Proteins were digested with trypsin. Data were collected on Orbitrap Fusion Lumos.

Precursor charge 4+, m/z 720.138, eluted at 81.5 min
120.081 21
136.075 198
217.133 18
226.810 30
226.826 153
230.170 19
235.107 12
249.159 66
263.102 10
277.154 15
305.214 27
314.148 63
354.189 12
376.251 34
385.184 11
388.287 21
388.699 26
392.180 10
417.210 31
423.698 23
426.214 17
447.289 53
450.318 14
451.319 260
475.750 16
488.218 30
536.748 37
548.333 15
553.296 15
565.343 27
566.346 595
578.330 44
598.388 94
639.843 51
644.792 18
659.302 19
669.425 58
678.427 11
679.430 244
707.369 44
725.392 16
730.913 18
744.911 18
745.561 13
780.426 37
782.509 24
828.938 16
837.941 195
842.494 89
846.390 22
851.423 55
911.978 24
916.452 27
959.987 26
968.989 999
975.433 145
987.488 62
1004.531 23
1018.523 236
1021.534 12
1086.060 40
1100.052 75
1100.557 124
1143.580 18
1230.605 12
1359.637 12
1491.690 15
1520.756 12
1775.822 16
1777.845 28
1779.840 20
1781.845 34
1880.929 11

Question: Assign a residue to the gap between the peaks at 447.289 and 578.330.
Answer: The gap comes to 131.041. The residue that fits is methionine (M), residue mass 131.040.

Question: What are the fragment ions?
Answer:
- y1, 451.32
- y2, 566.35
- y3, 679.43
- y4, 842.49
- b1, 376.25
- b2, 447.29
- b3, 578.33
- b4, 707.37
- b6, 851.42
- b8, 1021.53
- b10 2+, 639.84
- b12 2+, 744.91
- b13 2+, 780.43
- b14 2+, 837.94
- b16 2+, 968.99
- b17 2+, 1018.52
- b18 2+, 1100.05
- y2-H2O, 548.33
- b14-H2O 2+, 828.94
- b16-H2O 2+, 959.99
- internal DF-CO, 235.11
- internal YI-CO, 249.16
- internal DF, 263.10
- internal YI, 277.15
- internal YID, 392.18
- internal PIADFD, 659.30
- imm. F, 120.08
- imm. Y, 136.08
- tag ion, 305.21
- b18 2+ isotope, 1100.56

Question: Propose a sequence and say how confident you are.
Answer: (+304.21)-AAMESGVATRPIADFDVYIDK(+304.21) [99%]

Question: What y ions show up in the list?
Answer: y1, y2, y3 and y4.

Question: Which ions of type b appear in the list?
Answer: b1, b2, b3, b4, b6, b8, b10, b12, b13, b14, b16, b17 and b18.